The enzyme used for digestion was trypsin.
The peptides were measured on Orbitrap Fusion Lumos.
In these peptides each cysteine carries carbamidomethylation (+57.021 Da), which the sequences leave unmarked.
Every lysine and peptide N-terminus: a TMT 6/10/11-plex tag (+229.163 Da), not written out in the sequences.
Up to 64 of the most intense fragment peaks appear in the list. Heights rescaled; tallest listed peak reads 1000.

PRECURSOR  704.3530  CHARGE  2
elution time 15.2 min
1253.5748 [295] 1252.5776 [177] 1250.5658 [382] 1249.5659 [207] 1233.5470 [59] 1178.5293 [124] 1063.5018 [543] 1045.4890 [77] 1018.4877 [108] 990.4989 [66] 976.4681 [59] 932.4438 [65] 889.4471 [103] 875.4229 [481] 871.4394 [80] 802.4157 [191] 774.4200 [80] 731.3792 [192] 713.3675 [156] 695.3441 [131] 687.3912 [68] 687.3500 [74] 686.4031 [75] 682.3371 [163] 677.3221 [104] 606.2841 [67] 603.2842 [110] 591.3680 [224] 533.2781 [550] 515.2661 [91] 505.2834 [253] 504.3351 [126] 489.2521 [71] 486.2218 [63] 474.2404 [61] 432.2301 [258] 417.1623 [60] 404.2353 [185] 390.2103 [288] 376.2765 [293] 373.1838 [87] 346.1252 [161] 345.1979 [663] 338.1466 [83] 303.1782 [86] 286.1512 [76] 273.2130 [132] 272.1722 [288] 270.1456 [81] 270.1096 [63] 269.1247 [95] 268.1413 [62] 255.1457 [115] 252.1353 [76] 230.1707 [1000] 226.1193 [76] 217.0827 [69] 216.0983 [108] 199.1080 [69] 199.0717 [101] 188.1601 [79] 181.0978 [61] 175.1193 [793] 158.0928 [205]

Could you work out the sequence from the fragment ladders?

The 2+ precursor at m/z 704.3530 corresponds to a neutral mass of 1406.691 Da.

y fragments, read from the C-terminus, starting with one water and one proton (19.018):
y1 175.1193: +156.1015 = R
y2 303.1782: +128.0589 = Q
y3 390.2103: +87.0321 = S
y5 606.2841: +216.0738 = possibly D + T, or E + S (order not shown)
y6 677.3221: +71.0380 = A
y8 875.4229: +198.1008 = possibly P + T (order not shown)
y9 976.4681: +101.0452 = T
y10 1063.5018: +87.0337 = S
Mass difference, last y ion to MH+: 344.20 = D with the terminal +229.16

The b series goes from the N-terminus, and its starting value is a proton (1.007):
b1 345.1979: +344.1906 = D with the terminal +229.16
b2 432.2301: +87.0322 = S
b3 533.2781: +101.0480 = T
b5 731.3792: +198.1011 = possibly P + T (order not shown)
b6 802.4157: +71.0365 = A
b7 889.4471: +87.0314 = S
b8 1018.4877: +129.0406 = E
Gap from the last b ion to MH+ - H2O: 371.20 = a gap, not read here

Result: DST{198.1011}ASESQR, incomplete where a mass is shown.

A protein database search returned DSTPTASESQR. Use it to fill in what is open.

Gap 198.1011 -> PT (198.100)
Calculated mass 1406.684 Da; observed 1406.691 Da.

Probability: 99%
Peak identities: y1 = 175.1193, y2 = 303.1782, y3 = 390.2103, y5 = 606.2841, y6 = 677.3221, y8 = 875.4229, y9 = 976.4681, y10 = 1063.5018, b1 = 345.1979, b2 = 432.2301, b3 = 533.2781, b5 = 731.3792, b6 = 802.4157, b7 = 889.4471, b8 = 1018.4877, y1-17 = 158.0928, y2-17 = 286.1512, y3-17 = 373.1838, y10-18 = 1045.4890, b3-18 = 515.2661, b5-18 = 713.3675, b7-18 = 871.4394, a2 = 404.2353, a3 = 505.2834, a6 = 774.4200, a8 = 990.4989, precursor-18^2+ = 695.3441, int TP-18 = 181.0978, int SE-18 = 199.0717, int TP = 199.1080, int SQ = 216.0983, int SE = 217.0827, int PTA-18 = 252.1353, int PTA = 270.1456, int PTASE = 486.2218, intact tag = 230.1707